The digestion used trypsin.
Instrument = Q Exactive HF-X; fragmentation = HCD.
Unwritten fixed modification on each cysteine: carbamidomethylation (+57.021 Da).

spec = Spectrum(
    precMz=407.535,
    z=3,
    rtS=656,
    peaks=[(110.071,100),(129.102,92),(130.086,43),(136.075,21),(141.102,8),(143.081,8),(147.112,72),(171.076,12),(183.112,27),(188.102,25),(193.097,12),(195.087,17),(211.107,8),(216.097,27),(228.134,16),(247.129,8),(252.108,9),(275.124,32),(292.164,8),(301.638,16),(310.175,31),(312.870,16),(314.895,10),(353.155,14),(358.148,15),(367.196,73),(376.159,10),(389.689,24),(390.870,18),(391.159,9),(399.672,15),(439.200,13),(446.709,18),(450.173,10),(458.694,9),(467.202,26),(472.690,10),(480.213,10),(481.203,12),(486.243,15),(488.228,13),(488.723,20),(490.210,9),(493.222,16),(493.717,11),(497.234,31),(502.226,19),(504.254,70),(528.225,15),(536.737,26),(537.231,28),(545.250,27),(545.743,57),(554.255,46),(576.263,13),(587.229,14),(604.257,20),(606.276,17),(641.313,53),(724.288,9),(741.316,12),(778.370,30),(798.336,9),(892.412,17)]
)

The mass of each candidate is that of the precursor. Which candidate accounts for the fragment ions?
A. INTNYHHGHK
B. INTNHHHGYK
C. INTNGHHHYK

Choice B, INTNHHHGYK. In terms of matched b and y ions, the counts are 9 for A, 12 for B and 9 for C.

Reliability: 99%
Peak identities:
| m/z | ion |
|---|---|
| 110.071 | immonium H |
| 129.102 | y1-H2O |
| 130.086 | y1-NH3 |
| 136.075 | immonium Y |
| 147.112 | y1 |
| 188.102 | internal-NT-CO |
| 195.087 | internal-HG |
| 211.107 | b2-NH3 |
| 216.097 | internal-NT |
| 228.134 | b2 |
| 247.129 | internal-HH-CO |
| 252.108 | internal-NH |
| 275.124 | internal-HH |
| 292.164 | y2-H2O |
| 310.175 | y2 |
| 353.155 | internal-TNH |
| 358.148 | internal-HGY |
| 367.196 | y3 |
| 389.689 | y6^2 |
| 446.709 | y7^2 |
| 486.243 | y4-H2O |
| 488.228 | y8-H2O^2 |
| 488.723 | y8-NH3^2 |
| 490.210 | internal-TNHH |
| 497.234 | y8^2 |
| 504.254 | y4 |
| 545.250 | y9-H2O^2 |
| 545.743 | y9-NH3^2 |
| 554.255 | y9^2 |
| 641.313 | y5 |
| 778.370 | y6 |
| 892.412 | y7 |